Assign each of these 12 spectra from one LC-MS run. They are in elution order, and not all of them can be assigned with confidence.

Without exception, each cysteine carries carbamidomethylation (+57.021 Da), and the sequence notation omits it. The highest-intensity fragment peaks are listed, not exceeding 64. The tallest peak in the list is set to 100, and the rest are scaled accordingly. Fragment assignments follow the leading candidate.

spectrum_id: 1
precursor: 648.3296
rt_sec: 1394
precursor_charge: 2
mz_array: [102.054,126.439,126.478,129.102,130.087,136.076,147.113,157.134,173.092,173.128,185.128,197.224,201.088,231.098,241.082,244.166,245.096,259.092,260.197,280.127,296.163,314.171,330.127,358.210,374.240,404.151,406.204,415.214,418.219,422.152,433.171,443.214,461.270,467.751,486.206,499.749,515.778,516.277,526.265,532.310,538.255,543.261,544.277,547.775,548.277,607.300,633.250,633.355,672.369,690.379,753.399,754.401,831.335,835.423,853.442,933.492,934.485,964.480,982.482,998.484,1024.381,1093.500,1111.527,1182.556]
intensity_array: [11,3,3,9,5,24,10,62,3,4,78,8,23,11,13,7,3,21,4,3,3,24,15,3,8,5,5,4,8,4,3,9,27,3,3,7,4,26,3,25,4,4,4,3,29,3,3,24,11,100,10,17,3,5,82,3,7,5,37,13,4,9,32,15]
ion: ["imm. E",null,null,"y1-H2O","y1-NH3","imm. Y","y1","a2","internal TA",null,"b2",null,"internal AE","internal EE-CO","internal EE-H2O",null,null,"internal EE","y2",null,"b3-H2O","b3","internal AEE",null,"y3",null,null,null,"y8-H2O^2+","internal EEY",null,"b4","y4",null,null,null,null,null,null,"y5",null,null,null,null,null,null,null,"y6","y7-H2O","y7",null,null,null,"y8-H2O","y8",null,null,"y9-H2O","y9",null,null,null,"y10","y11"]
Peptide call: LAEEYGTASNIK
Estimated probability: 0.99
Other candidates: -
Mods: none
Species: Sordaria macrospora
Specificity: one end was not made by the enzyme
Residues the ladder does not order: none

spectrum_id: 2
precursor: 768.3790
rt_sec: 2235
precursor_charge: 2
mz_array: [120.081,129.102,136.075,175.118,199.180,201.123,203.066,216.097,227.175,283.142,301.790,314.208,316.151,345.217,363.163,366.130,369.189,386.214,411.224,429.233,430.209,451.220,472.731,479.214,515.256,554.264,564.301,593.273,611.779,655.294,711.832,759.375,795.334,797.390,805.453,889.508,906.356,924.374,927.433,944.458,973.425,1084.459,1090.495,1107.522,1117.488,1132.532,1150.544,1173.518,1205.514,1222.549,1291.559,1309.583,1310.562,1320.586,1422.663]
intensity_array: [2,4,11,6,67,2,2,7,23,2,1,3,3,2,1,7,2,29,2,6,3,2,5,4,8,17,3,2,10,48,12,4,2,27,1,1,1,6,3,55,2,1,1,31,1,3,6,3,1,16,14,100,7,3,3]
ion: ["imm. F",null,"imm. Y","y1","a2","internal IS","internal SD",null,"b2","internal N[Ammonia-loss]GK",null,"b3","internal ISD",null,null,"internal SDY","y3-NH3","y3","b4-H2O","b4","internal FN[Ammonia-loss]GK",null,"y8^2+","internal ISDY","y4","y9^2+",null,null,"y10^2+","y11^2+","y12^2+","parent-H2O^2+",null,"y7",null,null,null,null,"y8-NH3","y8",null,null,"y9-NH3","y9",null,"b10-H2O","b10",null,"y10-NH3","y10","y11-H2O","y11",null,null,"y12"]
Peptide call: LISDYFN[Ammonia-loss]GKEPNR
Estimated probability: 0.75
Other candidates: -

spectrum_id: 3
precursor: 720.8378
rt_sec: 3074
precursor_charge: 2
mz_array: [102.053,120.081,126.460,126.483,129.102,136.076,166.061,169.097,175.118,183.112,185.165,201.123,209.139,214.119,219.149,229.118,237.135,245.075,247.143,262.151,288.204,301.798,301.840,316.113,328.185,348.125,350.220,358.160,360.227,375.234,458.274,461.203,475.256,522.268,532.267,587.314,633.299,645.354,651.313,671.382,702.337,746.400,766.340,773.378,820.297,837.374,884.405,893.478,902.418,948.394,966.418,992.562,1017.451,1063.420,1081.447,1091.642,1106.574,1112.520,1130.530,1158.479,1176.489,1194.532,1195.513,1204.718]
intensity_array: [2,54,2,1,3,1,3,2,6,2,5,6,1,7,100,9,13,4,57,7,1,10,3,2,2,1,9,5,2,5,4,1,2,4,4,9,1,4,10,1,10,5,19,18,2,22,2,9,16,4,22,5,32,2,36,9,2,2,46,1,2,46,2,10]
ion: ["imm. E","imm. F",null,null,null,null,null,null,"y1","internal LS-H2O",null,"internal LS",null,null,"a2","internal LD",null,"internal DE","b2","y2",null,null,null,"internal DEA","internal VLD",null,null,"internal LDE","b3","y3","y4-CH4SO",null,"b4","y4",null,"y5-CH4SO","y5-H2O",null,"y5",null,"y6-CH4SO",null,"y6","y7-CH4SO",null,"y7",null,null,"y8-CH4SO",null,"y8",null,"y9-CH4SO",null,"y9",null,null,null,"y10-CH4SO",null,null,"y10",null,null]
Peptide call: FVLDEADEM[Oxidation]LSR
Estimated probability: 0.99
Other candidates: -
Mods: oxidation on M9
Species: Sordaria macrospora
Specificity: one end was not made by the enzyme
Residues the ladder does not order: F1-V2

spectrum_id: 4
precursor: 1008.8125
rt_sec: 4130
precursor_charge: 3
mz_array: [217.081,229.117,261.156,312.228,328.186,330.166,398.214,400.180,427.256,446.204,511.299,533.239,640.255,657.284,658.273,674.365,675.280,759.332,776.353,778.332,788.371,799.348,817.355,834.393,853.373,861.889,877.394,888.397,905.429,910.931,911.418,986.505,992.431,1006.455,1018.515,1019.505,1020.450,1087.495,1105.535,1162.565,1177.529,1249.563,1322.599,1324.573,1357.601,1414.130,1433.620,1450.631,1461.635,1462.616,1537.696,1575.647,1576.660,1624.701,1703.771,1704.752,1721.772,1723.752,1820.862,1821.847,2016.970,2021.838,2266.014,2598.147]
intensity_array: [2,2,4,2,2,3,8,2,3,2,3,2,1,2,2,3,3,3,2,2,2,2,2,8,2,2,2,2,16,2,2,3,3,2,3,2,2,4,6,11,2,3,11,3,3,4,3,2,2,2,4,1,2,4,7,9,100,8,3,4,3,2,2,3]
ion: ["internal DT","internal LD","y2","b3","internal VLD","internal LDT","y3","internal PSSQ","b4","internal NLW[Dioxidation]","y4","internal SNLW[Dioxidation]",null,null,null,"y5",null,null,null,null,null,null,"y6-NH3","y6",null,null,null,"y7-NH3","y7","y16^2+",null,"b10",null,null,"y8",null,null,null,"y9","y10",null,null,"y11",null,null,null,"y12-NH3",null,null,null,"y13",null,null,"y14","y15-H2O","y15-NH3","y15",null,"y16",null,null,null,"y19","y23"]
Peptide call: VVLDTGSSNLW[Dioxidation]VPSSQCGSIACYLHNK
Estimated probability: 0.85
Other candidates: -
Mods: dioxidation on W11
Species: Sordaria macrospora
Residues the ladder does not order: V1-L3, T5-S8, N9-L10, S15-Q16, N26-K27

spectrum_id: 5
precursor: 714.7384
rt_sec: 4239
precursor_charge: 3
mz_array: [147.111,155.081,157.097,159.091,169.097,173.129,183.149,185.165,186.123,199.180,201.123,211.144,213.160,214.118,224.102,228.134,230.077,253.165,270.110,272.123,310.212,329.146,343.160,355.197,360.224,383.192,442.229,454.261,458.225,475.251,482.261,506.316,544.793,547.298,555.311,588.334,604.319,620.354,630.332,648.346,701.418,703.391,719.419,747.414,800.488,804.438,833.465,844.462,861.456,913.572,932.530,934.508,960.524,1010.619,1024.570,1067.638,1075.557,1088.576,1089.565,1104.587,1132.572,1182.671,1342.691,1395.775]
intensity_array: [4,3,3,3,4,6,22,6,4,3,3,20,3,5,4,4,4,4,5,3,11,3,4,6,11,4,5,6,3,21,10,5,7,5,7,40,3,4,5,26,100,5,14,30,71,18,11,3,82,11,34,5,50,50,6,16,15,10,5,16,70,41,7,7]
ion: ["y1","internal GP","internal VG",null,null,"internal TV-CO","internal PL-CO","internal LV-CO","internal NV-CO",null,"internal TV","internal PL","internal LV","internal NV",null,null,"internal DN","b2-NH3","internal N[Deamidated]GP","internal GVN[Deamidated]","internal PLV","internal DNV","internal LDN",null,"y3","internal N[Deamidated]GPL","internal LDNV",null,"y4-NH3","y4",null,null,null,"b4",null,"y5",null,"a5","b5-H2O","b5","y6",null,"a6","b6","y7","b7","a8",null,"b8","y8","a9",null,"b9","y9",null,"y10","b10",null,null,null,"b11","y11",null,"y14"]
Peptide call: IRYNTVGGVN[Deamidated]GPLVILDNVK
Estimated probability: 0.99
Other candidates: -
Mods: deamidation on N10
Species: Sordaria macrospora
Residues the ladder does not order: I1-N4, N18-V19

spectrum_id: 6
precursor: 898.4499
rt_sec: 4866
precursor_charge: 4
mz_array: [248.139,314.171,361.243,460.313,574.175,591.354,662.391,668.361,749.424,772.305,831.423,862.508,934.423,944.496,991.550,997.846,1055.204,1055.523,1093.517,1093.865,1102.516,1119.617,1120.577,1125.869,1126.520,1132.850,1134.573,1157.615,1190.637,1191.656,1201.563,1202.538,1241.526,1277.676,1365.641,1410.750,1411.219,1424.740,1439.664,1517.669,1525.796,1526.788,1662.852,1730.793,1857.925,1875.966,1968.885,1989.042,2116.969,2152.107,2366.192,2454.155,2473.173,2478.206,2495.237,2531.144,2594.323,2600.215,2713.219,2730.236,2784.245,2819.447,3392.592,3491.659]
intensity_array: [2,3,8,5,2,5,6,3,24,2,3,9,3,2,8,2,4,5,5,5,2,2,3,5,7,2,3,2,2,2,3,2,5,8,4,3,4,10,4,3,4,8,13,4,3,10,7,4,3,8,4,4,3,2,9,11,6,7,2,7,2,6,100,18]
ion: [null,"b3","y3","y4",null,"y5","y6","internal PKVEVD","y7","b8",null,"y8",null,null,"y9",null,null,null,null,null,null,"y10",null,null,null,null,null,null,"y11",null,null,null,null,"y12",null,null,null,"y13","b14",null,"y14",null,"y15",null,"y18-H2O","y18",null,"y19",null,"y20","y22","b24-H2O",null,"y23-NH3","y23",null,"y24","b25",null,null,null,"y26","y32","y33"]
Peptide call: VVDDGN[Deamidated]GNPKVEVDYLGGVHTFSAQEISAMVLTK
Estimated probability: 0.75
Other candidates: VVDDGNGN[Deamidated]PKVEVDYLGGVHTFSAQEISAMVLTK 0.15
Localization is not certain.
Species: Sordaria macrospora

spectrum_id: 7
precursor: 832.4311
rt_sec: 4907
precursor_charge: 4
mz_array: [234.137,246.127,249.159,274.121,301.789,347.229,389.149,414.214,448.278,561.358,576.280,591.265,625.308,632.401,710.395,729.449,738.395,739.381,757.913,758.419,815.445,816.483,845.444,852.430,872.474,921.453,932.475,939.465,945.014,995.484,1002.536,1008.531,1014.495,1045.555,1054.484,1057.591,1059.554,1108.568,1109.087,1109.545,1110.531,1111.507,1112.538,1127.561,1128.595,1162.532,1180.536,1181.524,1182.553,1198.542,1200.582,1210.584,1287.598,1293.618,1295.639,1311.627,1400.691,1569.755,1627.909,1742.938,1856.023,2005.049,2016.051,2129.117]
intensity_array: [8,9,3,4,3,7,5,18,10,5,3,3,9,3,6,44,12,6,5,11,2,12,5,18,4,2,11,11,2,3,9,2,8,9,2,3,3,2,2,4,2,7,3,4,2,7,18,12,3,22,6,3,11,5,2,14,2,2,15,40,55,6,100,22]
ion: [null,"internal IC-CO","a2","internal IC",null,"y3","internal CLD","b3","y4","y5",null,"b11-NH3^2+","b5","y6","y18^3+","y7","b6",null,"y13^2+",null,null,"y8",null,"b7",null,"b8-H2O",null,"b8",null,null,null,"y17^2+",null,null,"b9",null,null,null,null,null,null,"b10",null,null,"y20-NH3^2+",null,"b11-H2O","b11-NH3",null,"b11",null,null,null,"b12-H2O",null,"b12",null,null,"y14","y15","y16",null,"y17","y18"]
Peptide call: IYHPNINSN[Deamidated]GSICLDILRDQWSPALTISK
Estimated probability: 0.90
Other candidates: -
Mods: deamidation on N9
Species: Sordaria macrospora
Residues the ladder does not order: I1-H3, P4-N5, L17-W21, I27-K29

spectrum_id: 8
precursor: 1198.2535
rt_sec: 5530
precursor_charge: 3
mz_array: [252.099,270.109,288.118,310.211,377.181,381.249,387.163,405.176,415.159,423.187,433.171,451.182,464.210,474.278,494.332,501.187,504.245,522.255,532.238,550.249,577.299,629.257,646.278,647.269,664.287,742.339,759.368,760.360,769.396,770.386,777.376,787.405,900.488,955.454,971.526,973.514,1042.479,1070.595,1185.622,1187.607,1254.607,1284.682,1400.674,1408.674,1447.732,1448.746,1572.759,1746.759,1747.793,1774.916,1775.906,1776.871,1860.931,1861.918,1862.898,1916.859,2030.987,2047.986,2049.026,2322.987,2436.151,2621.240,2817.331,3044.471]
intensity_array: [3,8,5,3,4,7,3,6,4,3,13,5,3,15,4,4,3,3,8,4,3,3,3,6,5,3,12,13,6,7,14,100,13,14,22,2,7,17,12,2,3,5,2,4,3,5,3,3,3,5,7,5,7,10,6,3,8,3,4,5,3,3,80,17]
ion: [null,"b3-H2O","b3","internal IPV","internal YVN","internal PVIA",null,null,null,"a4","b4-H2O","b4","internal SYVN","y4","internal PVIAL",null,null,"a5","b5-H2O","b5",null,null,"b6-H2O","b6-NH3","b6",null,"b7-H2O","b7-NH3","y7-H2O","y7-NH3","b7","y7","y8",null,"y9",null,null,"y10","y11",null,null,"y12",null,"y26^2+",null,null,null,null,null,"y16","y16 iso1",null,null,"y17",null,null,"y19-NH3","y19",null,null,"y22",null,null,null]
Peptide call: EASYVNIPVIALCDADSPTEYVDVAIPTN[Deamidated]NKGR
Estimated probability: 0.95
Other candidates: -
Mods: deamidation on N29
Species: Sordaria macrospora
Residues the ladder does not order: E1-S3, P8-A11, L12-D14, A15-D16, P18-Y21, P27-N29, N30-R33

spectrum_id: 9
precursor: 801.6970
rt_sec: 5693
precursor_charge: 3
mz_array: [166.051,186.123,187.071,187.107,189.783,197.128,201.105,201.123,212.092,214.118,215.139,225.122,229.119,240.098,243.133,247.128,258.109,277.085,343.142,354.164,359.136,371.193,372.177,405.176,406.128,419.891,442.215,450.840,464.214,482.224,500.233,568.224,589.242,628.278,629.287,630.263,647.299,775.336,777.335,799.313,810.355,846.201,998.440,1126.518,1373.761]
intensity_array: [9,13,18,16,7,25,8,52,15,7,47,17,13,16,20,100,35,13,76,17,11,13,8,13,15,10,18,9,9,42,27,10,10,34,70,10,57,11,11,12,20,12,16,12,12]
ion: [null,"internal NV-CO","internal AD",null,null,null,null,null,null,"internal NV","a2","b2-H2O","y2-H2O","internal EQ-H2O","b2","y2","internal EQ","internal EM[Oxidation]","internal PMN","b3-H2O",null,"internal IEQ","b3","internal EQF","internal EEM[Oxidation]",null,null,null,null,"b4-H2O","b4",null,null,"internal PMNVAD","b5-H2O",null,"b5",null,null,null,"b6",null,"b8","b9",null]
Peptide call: EIEQFYSTQIEEM[Oxidation]PMNVADL
Estimated probability: 0.55
Other candidates: EIEQFYSTQIEEMPM[Oxidation]NVADL 0.35
Localization is not certain.
Species: Sordaria macrospora

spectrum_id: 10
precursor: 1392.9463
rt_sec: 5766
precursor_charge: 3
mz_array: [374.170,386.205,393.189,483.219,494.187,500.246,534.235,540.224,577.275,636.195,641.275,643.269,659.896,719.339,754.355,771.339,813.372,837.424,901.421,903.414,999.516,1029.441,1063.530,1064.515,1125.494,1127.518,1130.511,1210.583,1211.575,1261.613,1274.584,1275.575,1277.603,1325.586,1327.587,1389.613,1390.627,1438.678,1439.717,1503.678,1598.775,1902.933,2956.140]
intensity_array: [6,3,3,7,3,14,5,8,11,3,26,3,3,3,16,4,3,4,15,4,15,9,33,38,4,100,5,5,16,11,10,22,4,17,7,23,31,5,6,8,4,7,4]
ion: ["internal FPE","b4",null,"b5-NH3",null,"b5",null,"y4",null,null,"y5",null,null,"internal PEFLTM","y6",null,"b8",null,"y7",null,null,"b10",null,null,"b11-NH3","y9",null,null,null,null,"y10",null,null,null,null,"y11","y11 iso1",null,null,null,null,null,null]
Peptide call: SLGQNPSESELQDM[Oxidation]INEVDADNNGTIDFPEFLTMM[Dioxidation]AR
Estimated probability: 0.20
Other candidates: SLGQNPSESELQDM[Oxidation]INEVDADNNGTIDFPEFLTM[Dioxidation]MAR 0.15
Localization is not certain.

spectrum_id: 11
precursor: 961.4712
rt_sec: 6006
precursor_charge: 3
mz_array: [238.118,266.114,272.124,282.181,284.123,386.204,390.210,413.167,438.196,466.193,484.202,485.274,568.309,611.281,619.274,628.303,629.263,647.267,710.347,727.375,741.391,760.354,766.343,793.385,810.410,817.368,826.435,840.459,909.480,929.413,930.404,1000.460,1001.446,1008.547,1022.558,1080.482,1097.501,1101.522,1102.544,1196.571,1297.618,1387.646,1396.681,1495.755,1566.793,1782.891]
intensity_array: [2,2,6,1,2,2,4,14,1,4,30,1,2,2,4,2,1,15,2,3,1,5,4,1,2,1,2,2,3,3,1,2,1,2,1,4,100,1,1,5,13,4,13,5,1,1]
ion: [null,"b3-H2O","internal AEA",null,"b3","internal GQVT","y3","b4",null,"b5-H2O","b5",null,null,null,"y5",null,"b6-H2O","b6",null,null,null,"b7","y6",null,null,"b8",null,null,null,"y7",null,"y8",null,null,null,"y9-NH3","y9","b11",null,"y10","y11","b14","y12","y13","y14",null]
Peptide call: [Glu->pyro-Glu]-ETAEAYLGGQVTNAVVTVPAYFNDSQR
Estimated probability: 0.75
Other candidates: -

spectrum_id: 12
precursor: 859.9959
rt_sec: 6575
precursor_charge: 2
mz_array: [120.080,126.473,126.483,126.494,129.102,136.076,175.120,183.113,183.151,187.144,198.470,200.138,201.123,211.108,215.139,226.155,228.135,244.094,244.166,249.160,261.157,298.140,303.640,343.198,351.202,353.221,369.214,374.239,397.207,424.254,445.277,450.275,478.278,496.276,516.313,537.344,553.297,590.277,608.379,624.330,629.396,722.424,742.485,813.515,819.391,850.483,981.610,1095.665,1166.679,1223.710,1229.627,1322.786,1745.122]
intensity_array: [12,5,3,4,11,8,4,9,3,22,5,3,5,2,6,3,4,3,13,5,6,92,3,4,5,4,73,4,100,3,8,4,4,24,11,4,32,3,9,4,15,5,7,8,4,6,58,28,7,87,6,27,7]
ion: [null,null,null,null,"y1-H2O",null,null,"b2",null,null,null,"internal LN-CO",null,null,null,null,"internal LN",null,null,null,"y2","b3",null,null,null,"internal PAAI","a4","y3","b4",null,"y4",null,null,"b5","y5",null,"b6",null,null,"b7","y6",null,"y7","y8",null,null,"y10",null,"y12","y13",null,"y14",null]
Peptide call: [Delta:H(2)C(2)]-VGDVVGANPAAILAALNK
Estimated probability: 0.90
Other candidates: -
Mods: an acetaldehyde adduct on the N-terminus
Species: Sordaria macrospora
Residues the ladder does not order: V1-G2, P9-A10, N17-K18

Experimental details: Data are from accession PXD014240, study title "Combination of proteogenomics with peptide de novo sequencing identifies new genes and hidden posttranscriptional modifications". The analysed material came from Sordaria macrospora. Experimental condition: strain: R19027 (wild type); genotype: wild type; genome: PRJNA391581; material: mycelium; time: 7 days; medium: BMM liquid medium; method: trypsin digestion, pH 8. The protease used was trypsin.